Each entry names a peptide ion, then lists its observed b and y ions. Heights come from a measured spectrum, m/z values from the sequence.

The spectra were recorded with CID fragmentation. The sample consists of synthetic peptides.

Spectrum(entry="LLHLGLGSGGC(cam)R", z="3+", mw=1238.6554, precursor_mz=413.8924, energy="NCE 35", msms={225.100: (182, "y4^2"), 268.616: (545, "y5^2"), 297.127: (454, "y6^2"), 324.216: (182, "b6^2"), 335.150: (91, "y2"), 352.726: (182, "b7^2"), 382.179: (272, "y8^2"), 392.171: (454, "y3"), 396.242: (726, "b8^2"), 424.753: (91, "b9^2"), 449.193: (999, "y4"), 534.340: (91, "b5"), 536.225: (182, "y5"), 593.246: (182, "y6"), 647.424: (454, "b6"), 704.445: (363, "b7"), 791.477: (91, "b8")})

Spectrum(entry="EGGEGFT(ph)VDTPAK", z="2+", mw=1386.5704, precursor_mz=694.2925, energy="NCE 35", msms={218.150: (27, "y2"), 244.093: (135, "b3"), 315.203: (513, "y3"), 373.135: (189, "b4"), 416.250: (594, "y4"), 430.157: (54, "b5"), 508.228: (54, "y9^2"), 531.277: (999, "y5"), 572.750: (81, "y10^2"), 577.225: (81, "b6"), 601.260: (378, "y11^2"), 629.771: (27, "y12^2"), 630.346: (459, "y6"), 758.239: (27, "b7"), 811.360: (432, "y7"), 857.308: (135, "b8"), 958.428: (135, "y8"), 972.335: (162, "b9"), 1015.450: (324, "y9"), 1073.382: (54, "b10"), 1144.492: (54, "y10"), 1241.472: (27, "b12")})

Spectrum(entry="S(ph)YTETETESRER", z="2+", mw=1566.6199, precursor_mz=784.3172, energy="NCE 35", msms={304.162: (20, "y2"), 389.196: (40, "y6^2"), 453.717: (20, "y7^2"), 460.263: (10, "y3"), 504.241: (280, "y8^2"), 547.295: (190, "y4"), 568.763: (130, "y9^2"), 619.286: (579, "y10^2"), 676.337: (30, "y5"), 697.261: (10, "b11^2"), 700.818: (999, "y11^2"), 777.385: (30, "y6"), 906.428: (30, "y7"), 1007.475: (10, "y8"), 1393.516: (40, "b11")})

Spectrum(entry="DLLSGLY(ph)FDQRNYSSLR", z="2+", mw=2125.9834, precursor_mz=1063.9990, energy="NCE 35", msms={375.235: (20, "y3"), 462.267: (40, "y4"), 512.270: (80, "y8^2"), 569.784: (10, "y9^2"), 599.340: (20, "b6"), 625.330: (40, "y5"), 643.318: (40, "y10^2"), 739.373: (70, "y6"), 764.833: (40, "y11^2"), 821.375: (30, "y12^2"), 842.370: (40, "b7"), 849.885: (80, "y13^2"), 876.885: (40, "b14^2"), 893.401: (200, "y14^2"), 895.474: (40, "y7"), 949.943: (120, "y15^2"), 976.943: (10, "b16^2"), 989.438: (90, "b8"), 1006.485: (999, "y16^2"), 1023.533: (529, "y8"), 1104.465: (70, "b9"), 1138.560: (30, "y9"), 1285.628: (30, "y10"), 1388.625: (30, "b11"), 1502.667: (20, "b12"), 1528.658: (30, "y11"), 1665.731: (20, "b13")})

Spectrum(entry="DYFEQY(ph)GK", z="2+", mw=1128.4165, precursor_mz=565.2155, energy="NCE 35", msms={204.134: (30, "y2"), 279.098: (350, "b2"), 426.166: (480, "b3"), 447.164: (160, "y3"), 507.702: (70, "y7^2"), 555.209: (350, "b4"), 575.223: (150, "y4"), 683.267: (40, "b5"), 704.265: (330, "y5"), 851.333: (999, "y6"), 926.297: (80, "b6"), 983.318: (30, "b7")})

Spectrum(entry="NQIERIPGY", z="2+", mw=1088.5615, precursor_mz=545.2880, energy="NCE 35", msms={182.081: (20, "y1"), 239.103: (20, "y2"), 243.109: (240, "b2"), 336.155: (819, "y3"), 356.193: (160, "b3"), 426.240: (100, "b7^2"), 449.239: (50, "y4"), 454.751: (120, "b8^2"), 485.235: (50, "b4"), 488.267: (30, "y8^2"), 605.341: (90, "y5"), 641.337: (50, "b5"), 734.383: (360, "y6"), 754.421: (999, "b6"), 847.467: (559, "y7"), 908.495: (30, "b8")})

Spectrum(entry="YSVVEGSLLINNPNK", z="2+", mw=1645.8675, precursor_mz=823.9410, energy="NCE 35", msms={350.171: (60, "b3"), 358.208: (180, "y3"), 449.239: (110, "b4"), 472.251: (230, "y4"), 535.304: (10, "y10^2"), 578.282: (110, "b5"), 586.294: (709, "y5"), 599.825: (20, "y11^2"), 635.304: (40, "b6"), 649.359: (130, "y12^2"), 698.893: (140, "y13^2"), 699.378: (769, "y6"), 722.336: (80, "b7"), 742.409: (30, "y14^2"), 812.462: (789, "y7"), 835.420: (80, "b8"), 925.547: (470, "y8"), 948.504: (290, "b9"), 1012.579: (320, "y9"), 1061.588: (300, "b10"), 1069.600: (999, "y10"), 1175.631: (180, "b11"), 1198.643: (819, "y11"), 1289.674: (260, "b12"), 1297.711: (310, "y12"), 1386.726: (10, "b13"), 1396.779: (20, "y13"), 1500.769: (40, "b14")})